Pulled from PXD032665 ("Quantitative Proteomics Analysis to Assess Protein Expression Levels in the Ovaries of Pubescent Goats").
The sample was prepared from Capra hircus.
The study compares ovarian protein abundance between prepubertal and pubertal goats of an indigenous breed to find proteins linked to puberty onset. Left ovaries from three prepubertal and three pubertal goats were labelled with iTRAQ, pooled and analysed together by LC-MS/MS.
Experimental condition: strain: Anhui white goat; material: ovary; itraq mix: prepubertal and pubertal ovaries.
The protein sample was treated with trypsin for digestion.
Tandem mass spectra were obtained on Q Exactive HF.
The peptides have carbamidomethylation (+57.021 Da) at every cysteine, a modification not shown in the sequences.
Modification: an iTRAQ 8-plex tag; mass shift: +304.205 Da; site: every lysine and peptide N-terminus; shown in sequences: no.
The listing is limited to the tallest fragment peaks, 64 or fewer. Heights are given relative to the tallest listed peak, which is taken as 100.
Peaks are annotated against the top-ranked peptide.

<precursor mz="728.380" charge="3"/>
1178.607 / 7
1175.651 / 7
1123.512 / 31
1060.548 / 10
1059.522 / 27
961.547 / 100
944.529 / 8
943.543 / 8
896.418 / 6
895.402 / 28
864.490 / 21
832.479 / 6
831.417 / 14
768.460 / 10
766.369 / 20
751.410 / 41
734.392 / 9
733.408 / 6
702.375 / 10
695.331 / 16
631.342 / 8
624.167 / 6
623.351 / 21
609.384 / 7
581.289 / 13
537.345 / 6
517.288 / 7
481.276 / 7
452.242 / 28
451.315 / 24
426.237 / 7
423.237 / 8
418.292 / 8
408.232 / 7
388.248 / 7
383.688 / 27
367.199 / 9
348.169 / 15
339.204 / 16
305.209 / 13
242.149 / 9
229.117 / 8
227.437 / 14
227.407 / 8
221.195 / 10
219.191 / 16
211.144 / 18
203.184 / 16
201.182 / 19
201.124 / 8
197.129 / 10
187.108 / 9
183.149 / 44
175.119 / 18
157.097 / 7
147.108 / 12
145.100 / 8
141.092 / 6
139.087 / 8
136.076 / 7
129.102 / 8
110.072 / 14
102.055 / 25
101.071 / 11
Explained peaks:
y1 +R: 175.119
y3 +FT: 423.237
y5 +SI: 623.351
y6 +Q: 751.410
y7 +I: 864.490
y8 +P: 961.547
y8++: 481.276
y10 +DV: 1175.651
b1 +M(ox): 452.242
b2 +E: 581.289
b3 +N: 695.331
b4 +A: 766.369
b5 +E: 895.402
b7 +LD: 1123.512
y6-H2O: 733.408
y6-NH3: 734.392
y6-H2O++: 367.199
y8-H2O: 943.543
y8-NH3: 944.529
b2-CH4SO: 517.288
b4-CH4SO: 702.375
b5-CH4SO: 831.417
b7-CH4SO: 1059.522
int PI-CO: 183.149
int VP: 197.129
int SI: 201.124
int PI: 211.144
int LD: 229.117
int IQ: 242.149
int PIQ: 339.204
int PIQS: 426.237
immonium Q: 101.071
immonium E: 102.055
Assignment: M(ox)ENAELDVPIQSIFTR
ID confidence: confident, 99%
Runners-up: -
Mods: oxidation on M1
Chemical formula: C88[13C]7H155N24[15N]O31S
Share of listed intensity explained: 65%
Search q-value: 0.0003
Protein: Thrombospondin-1 (THBS1, A0A452F1G2)
Position in protein: 221-236
Observed mass: 2182.118 Da